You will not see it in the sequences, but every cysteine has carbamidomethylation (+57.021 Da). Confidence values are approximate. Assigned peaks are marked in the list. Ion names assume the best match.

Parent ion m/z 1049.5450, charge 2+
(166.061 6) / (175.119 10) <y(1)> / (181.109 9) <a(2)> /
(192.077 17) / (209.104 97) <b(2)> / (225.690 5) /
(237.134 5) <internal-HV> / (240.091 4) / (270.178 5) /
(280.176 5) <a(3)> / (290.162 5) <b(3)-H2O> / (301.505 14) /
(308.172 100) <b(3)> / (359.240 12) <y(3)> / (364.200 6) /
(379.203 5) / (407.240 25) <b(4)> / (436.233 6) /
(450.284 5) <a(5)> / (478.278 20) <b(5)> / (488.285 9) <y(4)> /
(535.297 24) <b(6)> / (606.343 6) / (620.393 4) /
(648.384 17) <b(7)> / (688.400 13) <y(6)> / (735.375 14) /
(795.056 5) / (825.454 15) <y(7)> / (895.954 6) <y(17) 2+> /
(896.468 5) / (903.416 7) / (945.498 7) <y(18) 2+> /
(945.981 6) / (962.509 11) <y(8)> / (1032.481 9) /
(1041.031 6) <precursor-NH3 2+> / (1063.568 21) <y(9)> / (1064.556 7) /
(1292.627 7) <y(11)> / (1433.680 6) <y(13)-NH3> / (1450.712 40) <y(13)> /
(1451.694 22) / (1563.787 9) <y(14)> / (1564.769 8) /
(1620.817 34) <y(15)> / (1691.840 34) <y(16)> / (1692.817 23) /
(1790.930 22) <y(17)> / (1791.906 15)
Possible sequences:
  AHVVAGIGTNDTHHSIELAR: high, 99%
Modifications: none | Mass error: +1.9 ppm | Intensity explained: 74% | Cleavages seen: 14 of 19 | Order taken from the database: A1-H2, G8-T9, N10-D11, S15-I16, L18-A19

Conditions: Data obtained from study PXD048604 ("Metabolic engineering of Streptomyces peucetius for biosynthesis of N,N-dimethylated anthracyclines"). Taxon: Streptomyces peucetius subsp. caesius. The protease here was trypsin. Recorded with HCD fragmentation (instrument: Q Exactive HF).